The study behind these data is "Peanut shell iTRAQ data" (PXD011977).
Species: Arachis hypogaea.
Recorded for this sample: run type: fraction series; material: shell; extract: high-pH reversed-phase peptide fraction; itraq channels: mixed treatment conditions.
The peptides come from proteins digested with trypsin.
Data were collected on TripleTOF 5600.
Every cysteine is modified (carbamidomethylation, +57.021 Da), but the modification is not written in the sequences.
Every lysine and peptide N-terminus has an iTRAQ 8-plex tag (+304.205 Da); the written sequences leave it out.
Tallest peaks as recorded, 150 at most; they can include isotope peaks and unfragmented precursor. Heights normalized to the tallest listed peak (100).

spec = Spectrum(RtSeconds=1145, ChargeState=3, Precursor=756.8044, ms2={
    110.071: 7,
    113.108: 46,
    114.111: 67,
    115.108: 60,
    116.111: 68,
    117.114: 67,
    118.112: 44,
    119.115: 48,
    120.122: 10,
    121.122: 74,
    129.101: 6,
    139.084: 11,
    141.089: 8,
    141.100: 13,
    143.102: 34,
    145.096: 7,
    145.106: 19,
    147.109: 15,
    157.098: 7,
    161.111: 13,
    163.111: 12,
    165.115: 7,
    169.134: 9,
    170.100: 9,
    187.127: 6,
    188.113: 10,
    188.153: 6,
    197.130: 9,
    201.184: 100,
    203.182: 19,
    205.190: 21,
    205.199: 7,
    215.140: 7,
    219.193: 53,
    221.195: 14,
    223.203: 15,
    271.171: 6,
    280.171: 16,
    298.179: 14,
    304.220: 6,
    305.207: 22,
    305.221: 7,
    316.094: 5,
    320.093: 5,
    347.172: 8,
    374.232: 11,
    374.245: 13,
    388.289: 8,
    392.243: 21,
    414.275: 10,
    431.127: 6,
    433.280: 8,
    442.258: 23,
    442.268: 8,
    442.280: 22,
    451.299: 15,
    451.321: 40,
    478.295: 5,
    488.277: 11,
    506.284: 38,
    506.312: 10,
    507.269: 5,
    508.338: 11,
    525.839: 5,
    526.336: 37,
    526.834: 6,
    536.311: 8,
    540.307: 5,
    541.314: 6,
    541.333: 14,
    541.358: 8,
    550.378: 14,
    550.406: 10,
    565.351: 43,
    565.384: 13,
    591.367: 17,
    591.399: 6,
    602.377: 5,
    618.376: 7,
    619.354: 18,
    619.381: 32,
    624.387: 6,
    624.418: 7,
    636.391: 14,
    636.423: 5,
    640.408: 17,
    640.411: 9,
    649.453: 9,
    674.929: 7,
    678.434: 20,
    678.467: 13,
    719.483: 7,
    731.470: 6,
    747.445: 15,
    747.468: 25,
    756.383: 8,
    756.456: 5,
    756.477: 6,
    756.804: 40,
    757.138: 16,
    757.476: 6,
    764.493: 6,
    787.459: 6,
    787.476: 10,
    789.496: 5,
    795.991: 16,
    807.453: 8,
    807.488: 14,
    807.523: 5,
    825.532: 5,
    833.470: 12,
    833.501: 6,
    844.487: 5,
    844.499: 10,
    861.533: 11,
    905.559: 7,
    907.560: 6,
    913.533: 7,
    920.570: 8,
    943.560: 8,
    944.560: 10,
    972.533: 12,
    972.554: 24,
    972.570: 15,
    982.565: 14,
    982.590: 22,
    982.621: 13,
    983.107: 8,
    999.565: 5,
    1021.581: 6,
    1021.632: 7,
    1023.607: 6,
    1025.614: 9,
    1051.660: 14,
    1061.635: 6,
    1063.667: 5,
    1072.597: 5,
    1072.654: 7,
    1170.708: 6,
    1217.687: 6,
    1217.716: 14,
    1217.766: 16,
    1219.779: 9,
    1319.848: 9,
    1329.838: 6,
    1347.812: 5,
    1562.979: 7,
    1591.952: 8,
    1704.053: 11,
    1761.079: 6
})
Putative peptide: SNLKPVTLELGGK
ID confidence: very strong, 99%
Modified residues: only the fixed ones; Elemental formula: C81[13C]21H178N25[15N]3O28; Calculated mass: 2267.3981 Da; Intensity explained: 43%; Backbone bonds with an ion: 11 of 12; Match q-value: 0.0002; Order not fixed by the main ion series: P5-V6
What each peak is: [(121.12, "tag reporter"), (116.11, "tag reporter"), (117.11, "tag reporter"), (114.11, "tag reporter"), (115.11, "tag reporter"), (119.12, "tag reporter"), (113.11, "tag reporter"), (118.11, "tag reporter"), (565.35, "y3"), (451.32, "y1"), (756.80, "precursor(3+)"), (506.28, "b2"), (526.34, "b4(2+)"), (619.38, "b3"), (392.24, "b1"), (678.43, "y4"), (591.37, "a3"), (795.99, "b9(2+)"), (757.14, "precursor(3+) iso1"), (1051.66, "b4"), (1217.72, "y9"), (807.49, "y5"), (488.28, "b2-H2O"), (508.34, "y2"), (1704.05, "b10"), (787.48, "b9-NH3(2+)"), (120.12, "tag reporter"), (920.57, "y6"), (1021.63, "y7"), (674.93, "b7(2+)"), (1761.08, "b11"), (526.83, "b4(2+) iso1"), (624.39, "b6(2+)"), (731.47, "b8(2+)"), (757.48, "precursor(3+) iso2"), (825.53, "y10(2+)"), (478.30, "a2")]
Likely also present: HVVFGQVVEGM[+15.9949]DVVK, charge 3, m/z 756.43; its peaks: b3 640.41, y3 649.45, b5 844.50, b6 972.55